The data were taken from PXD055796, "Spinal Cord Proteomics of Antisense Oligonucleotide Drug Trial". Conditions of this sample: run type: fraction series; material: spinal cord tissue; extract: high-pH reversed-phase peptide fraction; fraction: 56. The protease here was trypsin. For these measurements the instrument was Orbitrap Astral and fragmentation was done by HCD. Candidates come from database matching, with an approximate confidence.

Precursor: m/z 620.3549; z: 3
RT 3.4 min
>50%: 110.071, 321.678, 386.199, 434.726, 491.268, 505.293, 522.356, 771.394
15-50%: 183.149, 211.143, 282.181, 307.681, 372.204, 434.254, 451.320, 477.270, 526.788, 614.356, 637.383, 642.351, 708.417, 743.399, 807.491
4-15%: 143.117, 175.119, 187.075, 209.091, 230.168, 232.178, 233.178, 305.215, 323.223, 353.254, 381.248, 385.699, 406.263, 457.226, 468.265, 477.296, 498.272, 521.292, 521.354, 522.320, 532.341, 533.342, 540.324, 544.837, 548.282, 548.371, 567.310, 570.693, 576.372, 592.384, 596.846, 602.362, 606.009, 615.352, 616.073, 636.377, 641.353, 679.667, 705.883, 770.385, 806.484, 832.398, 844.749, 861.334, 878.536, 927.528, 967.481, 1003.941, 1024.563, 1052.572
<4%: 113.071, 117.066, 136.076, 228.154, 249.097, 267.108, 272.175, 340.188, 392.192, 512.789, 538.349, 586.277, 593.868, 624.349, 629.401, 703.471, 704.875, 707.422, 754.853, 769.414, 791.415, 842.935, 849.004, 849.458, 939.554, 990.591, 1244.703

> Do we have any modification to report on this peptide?
Yes. To be listed: a TMTpro tag on the N-terminus and a TMTpro tag on K12.

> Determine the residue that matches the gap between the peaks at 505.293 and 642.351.
The spacing of 137.058 matches histidine (H), whose residue mass is 137.059.

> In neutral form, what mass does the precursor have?
Multiplying (m/z − 1.00728) by 3 gives a neutral mass of 1858.043 Da.

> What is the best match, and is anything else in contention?
* (tmtpro)-EAHEPLAVADAK(tmtpro) (prob. 0.99)

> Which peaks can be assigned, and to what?
110.071 is Imm-H | 183.149 is int PL-CO | 211.143 is int PL | 249.097 is int HE-H2O | 267.108 is int HE | 282.181 is int PLA | 305.215 is tag ion | 321.678 is b3²⁺ | 340.188 is int EPL | 381.248 is int PLAV | 386.199 is b4²⁺ | 406.263 is a1 | 434.254 is b1 | 434.726 is b5²⁺ | 451.320 is y1 | 477.296 is a2 | 491.268 is b6²⁺ | 505.293 is b2 | 522.356 is y2 | 526.788 is b7²⁺ | 544.837 is y8²⁺ | 567.310 is b8-H2O²⁺ | 614.356 is parent-H2O³⁺ | 624.349 is b3-H2O | 637.383 is y3 | 642.351 is b3 | 704.875 is b11²⁺ | 708.417 is y4 | 743.399 is a4 | 771.394 is b4 | 807.491 is y5 | 878.536 is y6 | 1052.572 is b7